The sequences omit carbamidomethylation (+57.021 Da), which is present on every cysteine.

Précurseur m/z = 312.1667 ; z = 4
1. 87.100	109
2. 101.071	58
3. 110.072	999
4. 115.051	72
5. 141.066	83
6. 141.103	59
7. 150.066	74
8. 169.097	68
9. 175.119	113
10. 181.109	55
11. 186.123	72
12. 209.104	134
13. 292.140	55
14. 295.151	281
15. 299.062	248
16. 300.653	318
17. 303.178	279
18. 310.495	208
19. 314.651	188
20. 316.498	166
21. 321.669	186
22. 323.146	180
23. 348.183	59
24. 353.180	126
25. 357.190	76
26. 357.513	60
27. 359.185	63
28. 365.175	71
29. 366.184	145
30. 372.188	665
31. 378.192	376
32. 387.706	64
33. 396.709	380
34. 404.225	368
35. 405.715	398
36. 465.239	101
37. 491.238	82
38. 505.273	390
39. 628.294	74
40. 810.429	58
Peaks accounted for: y1 at 175.119, y3 at 303.178, y4 at 404.225, y5 at 505.273, y6^2+ at 321.669, y7^2+ at 357.190, y8 at 810.429, y8^2+ at 405.715, y9^3+ at 316.498, y11^3+ at 359.185, y12^3+ at 378.192, y7-18^2+ at 348.183, y8-18^2+ at 396.709, y9-18^2+ at 465.239, internal-GG at 115.051, internal-PA-28 at 141.103, internal-PA at 169.097, internal-AH-28 at 181.109, internal-AH at 209.104, internal-GGAH at 323.146, immonium H at 110.072
Putative peptide: IGGAHPAHTTAGR
Confidence in the match: almost certain, 99%
Mods: none; Error: +0.2 ppm; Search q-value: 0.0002; Protein: Vinculin (WBGene00276993, A0A2A6BYP4); Organism: Pristionchus pacificus; Neutral mass: 1244.638 Da

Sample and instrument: Organisms in this study: Caenorhabditis briggsae and Pristionchus pacificus. Recorded for this sample: material: whole animals (gravid adults); genotype: wild type; treatment: IgG control (rabbit IgG); time: adult; extract: immunoprecipitation. Enzyme used for proteolysis: trypsin. Setup: Q Exactive Plus, HCD.